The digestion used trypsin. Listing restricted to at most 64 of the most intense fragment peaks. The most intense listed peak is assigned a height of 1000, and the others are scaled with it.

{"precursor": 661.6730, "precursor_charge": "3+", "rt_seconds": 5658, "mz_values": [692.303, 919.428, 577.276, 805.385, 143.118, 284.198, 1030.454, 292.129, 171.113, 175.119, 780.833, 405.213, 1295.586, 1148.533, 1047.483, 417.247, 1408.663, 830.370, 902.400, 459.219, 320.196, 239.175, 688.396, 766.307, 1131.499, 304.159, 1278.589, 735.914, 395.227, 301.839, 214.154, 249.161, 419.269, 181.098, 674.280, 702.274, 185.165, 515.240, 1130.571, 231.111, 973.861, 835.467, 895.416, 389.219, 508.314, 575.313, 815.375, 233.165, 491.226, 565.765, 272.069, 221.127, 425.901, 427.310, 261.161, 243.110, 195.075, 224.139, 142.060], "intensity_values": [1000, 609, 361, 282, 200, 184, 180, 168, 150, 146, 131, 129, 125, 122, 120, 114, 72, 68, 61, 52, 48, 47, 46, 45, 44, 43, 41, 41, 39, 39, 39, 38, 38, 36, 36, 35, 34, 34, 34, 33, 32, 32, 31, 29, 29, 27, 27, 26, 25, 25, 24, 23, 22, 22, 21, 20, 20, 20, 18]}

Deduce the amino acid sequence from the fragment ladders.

The neutral mass calculated from the precursor m/z 661.6730 and charge 3+ is 1981.997 Da.

Beginning at water plus a proton (19.018), read the y ions from the C-terminus:
y1 175.119: +156.101 = R
y2 304.159: +129.040 = E
y3 417.247: +113.088 = L/I
y4 577.276: +160.029 = C(+57.02)
y5 692.303: +115.027 = D
y6 805.385: +113.082 = L/I
y7 919.428: +114.043 = N
y8 1047.483: +128.055 = Q
y9 1148.533: +101.050 = T
y10 1295.586: +147.053 = F
y11 1408.663: +113.077 = L/I
End of the y ladder to MH+: 574.34 = a gap, left open

From a start of one proton (1.007), the b ions read from the N-terminal end:
b2 171.113: +170.106 = a gap (could be A + V, or G + L/I, in either order)
b3 284.198: +113.085 = L/I
b5 575.313: +291.115 = a gap (could be Q + Y, in either order)
b6 688.396: +113.083 = L/I
b7 835.467: +147.071 = F

These steps get as far as <170.106>L<291.115>LFTQNLDC[Carbamidomethyl]LER, leaving the gaps open. Each L may be isoleucine.

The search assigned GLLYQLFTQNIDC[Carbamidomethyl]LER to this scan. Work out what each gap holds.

- GL: calculated 170.106, observed 170.106
- YQ: calculated 291.122, observed 291.115
The whole peptide comes to 1981.993 Da, against 1981.997 measured.

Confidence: very strong, 99%
Annotated peaks: 143.118 is a2 | 171.113 is b2 | 175.119 is y1 | 233.165 is int(LF-CO) | 243.110 is int(QN) | 261.161 is int(LF) | 284.198 is b3 | 292.129 is int(YQ) | 304.159 is y2 | 389.219 is int(QLF) | 405.213 is int(LYQ) | 417.247 is y3 | 491.226 is int(FTQN) | 515.240 is y8-H2O++ | 565.765 is y9-H2O++ | 575.313 is b5 | 577.276 is y4 | 674.280 is y5-H2O | 688.396 is b6 | 692.303 is y5 | 805.385 is y6 | 835.467 is b7 | 902.400 is y7-NH3 | 919.428 is y7 | 1030.454 is y8-NH3 | 1047.483 is y8 | 1131.499 is y9-NH3 | 1148.533 is y9 | 1278.589 is y10-NH3 | 1295.586 is y10 | 1408.663 is y11